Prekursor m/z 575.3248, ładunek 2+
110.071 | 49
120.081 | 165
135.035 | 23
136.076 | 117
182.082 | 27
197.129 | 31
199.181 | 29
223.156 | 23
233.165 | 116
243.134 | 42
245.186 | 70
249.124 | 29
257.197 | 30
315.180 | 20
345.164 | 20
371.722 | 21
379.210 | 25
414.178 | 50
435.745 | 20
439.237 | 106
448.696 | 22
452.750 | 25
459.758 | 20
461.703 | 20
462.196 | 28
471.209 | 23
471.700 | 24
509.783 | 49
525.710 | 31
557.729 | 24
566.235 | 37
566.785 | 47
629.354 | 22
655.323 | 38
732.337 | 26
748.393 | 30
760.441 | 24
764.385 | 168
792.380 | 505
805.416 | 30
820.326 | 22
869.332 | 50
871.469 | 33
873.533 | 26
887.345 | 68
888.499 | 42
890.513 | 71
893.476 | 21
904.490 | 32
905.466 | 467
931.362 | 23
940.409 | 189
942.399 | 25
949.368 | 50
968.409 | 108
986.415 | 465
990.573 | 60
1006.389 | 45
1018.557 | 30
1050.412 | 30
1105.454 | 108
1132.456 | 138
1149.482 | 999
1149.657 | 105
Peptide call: FEHIQHIII [confident]
Chemical formula: C55H84N14O13
Calculated monoisotopic mass: 1148.6342 Da
Matched intensity: 31%
Backbone bonds with an ion: 6 of 8
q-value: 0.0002
Observed mass: 1148.635 Da
Identified fragments:
imm. H: 110.07
imm. F: 120.08
y2: 245.19
a2: 249.12
internal HIQ: 379.21
b3: 414.18
b8(2+): 509.78
b5: 655.32
a6: 764.39
b6: 792.38
y7: 873.53
b7: 905.47
b8: 1018.56

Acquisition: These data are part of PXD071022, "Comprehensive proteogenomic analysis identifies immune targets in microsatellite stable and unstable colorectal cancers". The sample was sourced from Homo sapiens. The sample: material: primary tumor tissue (large intestine); clinical group: mucinous adenocarcinoma; extract: HLA class I peptides (W6/32 immunoprecipitation). Digestion enzyme: none used. Spectrometer: Orbitrap Ascend.